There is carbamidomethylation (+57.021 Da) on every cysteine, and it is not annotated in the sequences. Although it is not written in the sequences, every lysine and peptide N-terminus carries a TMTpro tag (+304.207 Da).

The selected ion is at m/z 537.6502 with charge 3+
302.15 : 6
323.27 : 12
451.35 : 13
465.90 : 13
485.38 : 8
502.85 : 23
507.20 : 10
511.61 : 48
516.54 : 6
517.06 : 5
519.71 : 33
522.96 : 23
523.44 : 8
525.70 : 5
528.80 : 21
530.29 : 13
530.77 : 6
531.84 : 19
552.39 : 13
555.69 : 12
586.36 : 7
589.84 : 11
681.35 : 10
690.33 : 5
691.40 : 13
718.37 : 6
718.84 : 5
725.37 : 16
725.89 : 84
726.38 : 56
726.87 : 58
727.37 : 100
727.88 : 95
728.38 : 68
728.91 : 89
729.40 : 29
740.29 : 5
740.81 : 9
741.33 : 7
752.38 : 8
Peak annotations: b3 2+ 302.15; y1 451.35; b6 2+ 465.90; b7 2+ 530.29; precursor-H2O 3+ 531.84; y2 552.39; b3-NH3 586.36; y3 681.35
Ranking:
1) AARPTEETK - 0.90
Calculated monoisotopic mass: 1609.9285 Da
Precursor mass error: +0.2 ppm
Bonds covered: 4 of 8
Protein's organism: Streptomyces formicae
Measured neutral mass: 1609.929 Da

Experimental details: The specimen is from Streptomyces formicae. Sample details: material: whole-cell biomass; medium: SFM agar; time: 5 days growth. Protease: trypsin. Recorded with CID fragmentation (instrument: Orbitrap Eclipse). MS2 resolution: low (0.5 m/z tolerance).